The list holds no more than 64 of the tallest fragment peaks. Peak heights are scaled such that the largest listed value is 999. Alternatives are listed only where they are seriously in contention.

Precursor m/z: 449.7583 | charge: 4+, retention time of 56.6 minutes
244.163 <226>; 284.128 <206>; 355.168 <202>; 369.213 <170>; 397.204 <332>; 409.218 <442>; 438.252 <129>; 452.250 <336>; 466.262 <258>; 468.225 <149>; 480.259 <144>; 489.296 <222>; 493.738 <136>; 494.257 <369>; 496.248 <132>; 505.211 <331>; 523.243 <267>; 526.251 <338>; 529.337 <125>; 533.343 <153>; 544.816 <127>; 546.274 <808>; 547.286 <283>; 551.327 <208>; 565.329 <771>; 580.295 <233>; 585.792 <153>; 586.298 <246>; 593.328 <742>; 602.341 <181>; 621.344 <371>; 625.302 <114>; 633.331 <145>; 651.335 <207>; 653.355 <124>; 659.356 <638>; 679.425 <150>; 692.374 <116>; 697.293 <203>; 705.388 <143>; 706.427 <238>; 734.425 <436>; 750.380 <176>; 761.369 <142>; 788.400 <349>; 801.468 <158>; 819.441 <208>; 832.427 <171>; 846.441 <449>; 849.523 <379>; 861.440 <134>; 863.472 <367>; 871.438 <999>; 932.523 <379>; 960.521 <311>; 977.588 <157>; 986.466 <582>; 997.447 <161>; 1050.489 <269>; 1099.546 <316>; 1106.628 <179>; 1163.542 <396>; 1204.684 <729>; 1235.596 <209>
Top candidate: LPEGPVPEGAGLKGHLPK 99%
PTMs: none | Formula: C82H134N22O23 | Monoisotopic mass: 1794.9992 Da | Matched intensity: 24% | Bond coverage: 9 of 17 | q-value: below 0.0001 | Source protein: Protein AHNAK2 (AHNAK2, Q8IVF2) | Organism: Homo sapiens | Neutral mass: 1795.004 Da | Order not shown by the fragments: L1-G4, G9-A10, G11-L12, G14-L16, P17-K18
Peak labels:
244.163 <226> [y2]; 284.128 <206> [none]; 355.168 <202> [none]; 369.213 <170> [a4]; 397.204 <332> [b4]; 409.218 <442> [none]; 438.252 <129> [none]; 452.250 <336> [none]; 466.262 <258> [a5]; 468.225 <149> [none]; 480.259 <144> [none]; 489.296 <222> [y10++]; 493.738 <136> [none]; 494.257 <369> [b5]; 496.248 <132> [none]; 505.211 <331> [none]; 523.243 <267> [none]; 526.251 <338> [none]; 529.337 <125> [none]; 533.343 <153> [none]; 544.816 <127> [y11-H2O++]; 546.274 <808> [none]; 547.286 <283> [none]; 551.327 <208> [y5]; 565.329 <771> [a6]; 580.295 <233> [none]; 585.792 <153> [none]; 586.298 <246> [none]; 593.328 <742> [b6]; 602.341 <181> [y12++]; 621.344 <371> [none]; 625.302 <114> [none]; 633.331 <145> [none]; 651.335 <207> [none]; 653.355 <124> [none]; 659.356 <638> [none]; 679.425 <150> [y6]; 692.374 <116> [none]; 697.293 <203> [none]; 705.388 <143> [none]; 706.427 <238> [none]; 734.425 <436> [none]; 750.380 <176> [none]; 761.369 <142> [none]; 788.400 <349> [none]; 801.468 <158> [none]; 819.441 <208> [none]; 832.427 <171> [none]; 846.441 <449> [none]; 849.523 <379> [y8]; 861.440 <134> [none]; 863.472 <367> [none]; 871.438 <999> [none]; 932.523 <379> [none]; 960.521 <311> [none]; 977.588 <157> [y10]; 986.466 <582> [none]; 997.447 <161> [none]; 1050.489 <269> [none]; 1099.546 <316> [none]; 1106.628 <179> [y11]; 1163.542 <396> [none]; 1204.684 <729> [none]; 1235.596 <209> [none]
Likely co-fragmented peptide: LALDM[+15.9949]EIHAYR (3+), giving y3 409.218, y4 546.274, y5 659.356, y6 788.400, y9 1163.542

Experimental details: The sample is from Homo sapiens. Sample conditions: material: esophageal biopsy. Enzyme used for proteolysis: trypsin. Instrument = timsTOF Pro 2.